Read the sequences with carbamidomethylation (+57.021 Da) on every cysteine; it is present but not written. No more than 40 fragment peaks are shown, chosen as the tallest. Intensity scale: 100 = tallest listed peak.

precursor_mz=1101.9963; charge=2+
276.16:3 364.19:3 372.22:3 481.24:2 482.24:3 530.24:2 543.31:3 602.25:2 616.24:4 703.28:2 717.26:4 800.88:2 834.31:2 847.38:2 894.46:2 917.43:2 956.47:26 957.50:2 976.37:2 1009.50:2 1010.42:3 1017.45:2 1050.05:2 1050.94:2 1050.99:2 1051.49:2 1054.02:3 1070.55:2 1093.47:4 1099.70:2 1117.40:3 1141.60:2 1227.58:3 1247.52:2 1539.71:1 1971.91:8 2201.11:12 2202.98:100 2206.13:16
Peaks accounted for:
y2 +EK	276.16
y9	956.47
y20	1971.91
b6	616.24
b7 +S	703.28
b10 +EGS	976.37
b13 +SAL	1247.52
prec-NH3 2+	1093.47
prec	2202.98
Rank 1: ACPESASEGSSALPPAATQDEK
Match confidence: fairly confident
Could also be: none in contention
Elemental formula: C89H143N25O38S | Calculated monoisotopic mass: 2201.9747 Da | Matched intensity: 62% | Bond coverage: 6 of 21 | Source protein: Cordon-bleu protein-like 1 (Cobll1, Q3UMF0) | Residues: 1147-1168 | Precursor neutral mass: 2201.978 Da | Order taken from the database: A1-C2, P3-A6, E8-S10, S11-L13, P14-D20, E21-K22

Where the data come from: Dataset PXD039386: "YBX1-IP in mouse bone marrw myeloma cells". This one is from Mus musculus. The protease here was trypsin. The fragmentation method was CID, and the measurements were made on Q Exactive HF.